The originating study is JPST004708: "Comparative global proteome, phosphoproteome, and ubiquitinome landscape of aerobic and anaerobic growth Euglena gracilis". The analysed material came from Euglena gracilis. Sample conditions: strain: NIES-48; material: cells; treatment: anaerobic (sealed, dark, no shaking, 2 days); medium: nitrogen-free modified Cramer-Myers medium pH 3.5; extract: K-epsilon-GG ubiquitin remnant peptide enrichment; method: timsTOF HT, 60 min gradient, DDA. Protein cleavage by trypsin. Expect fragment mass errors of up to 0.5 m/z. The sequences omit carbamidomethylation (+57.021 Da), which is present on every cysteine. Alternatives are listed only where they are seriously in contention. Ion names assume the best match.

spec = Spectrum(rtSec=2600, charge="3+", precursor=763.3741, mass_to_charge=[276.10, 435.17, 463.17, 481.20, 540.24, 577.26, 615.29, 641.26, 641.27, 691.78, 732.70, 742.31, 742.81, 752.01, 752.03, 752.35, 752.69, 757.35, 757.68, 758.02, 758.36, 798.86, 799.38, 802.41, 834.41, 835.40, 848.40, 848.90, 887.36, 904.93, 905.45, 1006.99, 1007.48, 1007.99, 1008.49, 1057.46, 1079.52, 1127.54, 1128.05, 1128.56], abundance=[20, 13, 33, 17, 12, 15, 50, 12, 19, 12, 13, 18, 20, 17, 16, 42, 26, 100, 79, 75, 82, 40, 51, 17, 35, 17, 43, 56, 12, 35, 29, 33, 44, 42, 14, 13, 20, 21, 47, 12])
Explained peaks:
641.26 → y(5)+
887.36 → y(7)+
1057.46 → y(9)+
691.78 → y(12)++
742.81 → y(13)++
798.86 → y(14)++
848.90 → y(15)++
904.93 → y(16)++
1006.99 → y(18)++
276.10 → b(2)+
463.17 → b(4)-NH3+
757.35 → prec-H2O+++
Peptide: QFGFIVLTTSHGIMDHEEAR
P(correct): 0.99
Modifications: none
Formula: C101H154N28O31S
Precursor mass error: -2.2 ppm
Explained intensity: 30%
Bond coverage: 9 of 19
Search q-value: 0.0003
Source protein: 40S small subunit ribosomal protein uS8 (A0A7L5NWM3)
Residues: 98-117
Precursor neutral mass: 2287.100 Da
Order taken from the database: Q1-F2, G3-F4, T9-H11, G12-I13, M14-D15, H16-R20